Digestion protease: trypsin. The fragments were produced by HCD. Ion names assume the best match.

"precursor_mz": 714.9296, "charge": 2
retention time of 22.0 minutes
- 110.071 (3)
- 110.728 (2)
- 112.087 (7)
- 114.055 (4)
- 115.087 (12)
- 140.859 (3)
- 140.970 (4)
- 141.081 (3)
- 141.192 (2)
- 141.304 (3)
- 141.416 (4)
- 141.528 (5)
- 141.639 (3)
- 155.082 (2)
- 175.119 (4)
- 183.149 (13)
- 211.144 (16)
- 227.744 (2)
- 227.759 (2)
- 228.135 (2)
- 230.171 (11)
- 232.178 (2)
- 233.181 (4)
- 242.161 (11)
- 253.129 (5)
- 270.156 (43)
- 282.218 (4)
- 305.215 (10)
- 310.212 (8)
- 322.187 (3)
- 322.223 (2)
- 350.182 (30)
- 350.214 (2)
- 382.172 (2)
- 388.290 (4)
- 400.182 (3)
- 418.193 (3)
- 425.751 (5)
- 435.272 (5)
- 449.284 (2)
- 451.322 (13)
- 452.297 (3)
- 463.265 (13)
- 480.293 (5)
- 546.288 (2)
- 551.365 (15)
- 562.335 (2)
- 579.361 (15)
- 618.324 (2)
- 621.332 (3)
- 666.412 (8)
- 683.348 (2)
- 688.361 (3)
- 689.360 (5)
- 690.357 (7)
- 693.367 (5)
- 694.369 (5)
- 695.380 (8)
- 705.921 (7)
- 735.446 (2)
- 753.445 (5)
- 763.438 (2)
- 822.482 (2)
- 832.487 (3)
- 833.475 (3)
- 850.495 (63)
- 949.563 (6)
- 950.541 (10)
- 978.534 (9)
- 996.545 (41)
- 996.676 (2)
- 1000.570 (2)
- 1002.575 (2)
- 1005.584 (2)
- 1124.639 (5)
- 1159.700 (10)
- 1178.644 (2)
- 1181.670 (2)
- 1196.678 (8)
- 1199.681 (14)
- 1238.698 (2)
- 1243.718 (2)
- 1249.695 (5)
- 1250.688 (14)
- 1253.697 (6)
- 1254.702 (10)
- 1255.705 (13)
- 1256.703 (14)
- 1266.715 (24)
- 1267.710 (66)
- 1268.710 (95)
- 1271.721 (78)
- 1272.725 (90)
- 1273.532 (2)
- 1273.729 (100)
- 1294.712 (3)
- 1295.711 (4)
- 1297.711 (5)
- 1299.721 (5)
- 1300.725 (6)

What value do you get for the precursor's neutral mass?
1427.845 Da = 2 × (m/z − 1.00728).

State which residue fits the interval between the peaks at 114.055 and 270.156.
The peaks are 156.101 apart, matching arginine (R) with residue mass 156.101.

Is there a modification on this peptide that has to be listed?
Yes. To report: acetylation on the N-terminus and a TMTpro tag on K10.

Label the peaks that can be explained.
451.322: y1, 666.412: y3, 753.445: y4, 425.751: y5²⁺, 949.563: y6, 1159.700: y8, 114.055: b1, 270.156: b2, 480.293: b4, 579.361: b5, 978.534: b9, 832.487: y5-H2O, 833.475: y5-NH3, 253.129: b2-NH3, 350.182: b3-NH3, 463.265: b4-NH3, 562.335: b5-NH3, 242.161: a2, 452.297: a4, 551.365: a5, 950.541: a9, 705.921: p-H2O²⁺, 310.212: int(PLV), 400.182: int(PSSQ), 112.087: imm. R-NH3, 305.215: cleaved tag

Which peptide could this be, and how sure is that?
(+42.01)-ARPLVPSSQK(+304.21) [near certain, 99%]

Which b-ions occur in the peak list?
b1, b2, b4, b5 and b9.

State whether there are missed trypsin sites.
None were missed.

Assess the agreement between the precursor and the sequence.
Theory gives m/z 714.9283; the error is then +1.8 ppm.